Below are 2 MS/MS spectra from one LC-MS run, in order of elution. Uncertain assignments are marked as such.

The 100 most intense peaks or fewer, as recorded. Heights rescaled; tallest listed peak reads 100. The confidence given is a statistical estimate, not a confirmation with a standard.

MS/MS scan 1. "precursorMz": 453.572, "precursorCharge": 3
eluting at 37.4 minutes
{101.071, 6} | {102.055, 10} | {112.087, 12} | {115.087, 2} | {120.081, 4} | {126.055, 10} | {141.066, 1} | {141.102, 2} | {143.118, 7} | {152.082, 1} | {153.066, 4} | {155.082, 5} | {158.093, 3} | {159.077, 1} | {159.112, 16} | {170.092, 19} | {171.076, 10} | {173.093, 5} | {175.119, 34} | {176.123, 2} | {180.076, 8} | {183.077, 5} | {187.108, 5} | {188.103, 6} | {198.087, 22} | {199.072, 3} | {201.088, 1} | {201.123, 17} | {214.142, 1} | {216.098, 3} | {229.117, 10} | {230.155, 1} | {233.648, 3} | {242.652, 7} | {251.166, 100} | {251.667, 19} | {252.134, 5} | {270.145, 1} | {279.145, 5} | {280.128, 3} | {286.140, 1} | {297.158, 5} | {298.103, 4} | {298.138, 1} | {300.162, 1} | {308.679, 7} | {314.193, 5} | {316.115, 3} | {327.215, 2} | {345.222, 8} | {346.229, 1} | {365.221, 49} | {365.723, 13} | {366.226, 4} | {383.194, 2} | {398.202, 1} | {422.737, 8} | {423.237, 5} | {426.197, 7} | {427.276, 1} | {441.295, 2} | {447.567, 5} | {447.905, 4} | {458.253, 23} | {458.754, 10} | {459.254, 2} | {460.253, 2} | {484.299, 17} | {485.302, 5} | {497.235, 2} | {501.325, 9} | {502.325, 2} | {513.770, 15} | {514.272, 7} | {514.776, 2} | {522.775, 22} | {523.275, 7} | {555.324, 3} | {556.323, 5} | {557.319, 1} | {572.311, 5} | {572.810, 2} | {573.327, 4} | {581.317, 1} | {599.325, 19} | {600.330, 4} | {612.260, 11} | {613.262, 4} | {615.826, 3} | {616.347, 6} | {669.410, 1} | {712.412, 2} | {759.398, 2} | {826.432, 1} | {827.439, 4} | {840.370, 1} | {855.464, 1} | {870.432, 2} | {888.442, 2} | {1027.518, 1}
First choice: no confident match

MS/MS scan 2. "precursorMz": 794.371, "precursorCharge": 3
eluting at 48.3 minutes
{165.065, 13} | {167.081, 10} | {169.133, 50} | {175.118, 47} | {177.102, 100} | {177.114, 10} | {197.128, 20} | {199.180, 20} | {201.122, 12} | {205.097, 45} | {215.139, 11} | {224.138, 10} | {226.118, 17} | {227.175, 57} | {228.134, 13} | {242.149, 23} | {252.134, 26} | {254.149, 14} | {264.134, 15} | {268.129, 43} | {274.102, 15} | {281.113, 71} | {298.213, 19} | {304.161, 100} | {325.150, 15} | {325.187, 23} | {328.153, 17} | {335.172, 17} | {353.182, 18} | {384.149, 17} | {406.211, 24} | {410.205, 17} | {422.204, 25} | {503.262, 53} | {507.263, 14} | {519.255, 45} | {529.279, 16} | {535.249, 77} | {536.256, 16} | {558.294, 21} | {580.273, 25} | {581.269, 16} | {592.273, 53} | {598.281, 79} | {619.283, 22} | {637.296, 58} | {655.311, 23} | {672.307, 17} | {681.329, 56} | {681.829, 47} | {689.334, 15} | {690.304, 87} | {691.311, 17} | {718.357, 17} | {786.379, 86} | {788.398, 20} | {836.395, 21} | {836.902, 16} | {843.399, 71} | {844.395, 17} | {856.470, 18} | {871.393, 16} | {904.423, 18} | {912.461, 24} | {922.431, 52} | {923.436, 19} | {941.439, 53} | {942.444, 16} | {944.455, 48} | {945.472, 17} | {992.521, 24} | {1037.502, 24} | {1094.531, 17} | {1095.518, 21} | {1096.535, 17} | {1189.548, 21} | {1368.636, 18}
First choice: no peptide assigned

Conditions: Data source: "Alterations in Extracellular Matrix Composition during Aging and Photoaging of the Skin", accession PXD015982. Taxon: Homo sapiens. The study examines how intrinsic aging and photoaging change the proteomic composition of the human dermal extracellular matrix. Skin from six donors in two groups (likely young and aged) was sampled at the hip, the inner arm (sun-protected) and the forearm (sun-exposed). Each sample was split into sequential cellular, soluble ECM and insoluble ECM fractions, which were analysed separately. Conditions of this sample: material: skin, forearm (sun-exposed). Protease: trypsin. MS instrument: LTQ Orbitrap Velos.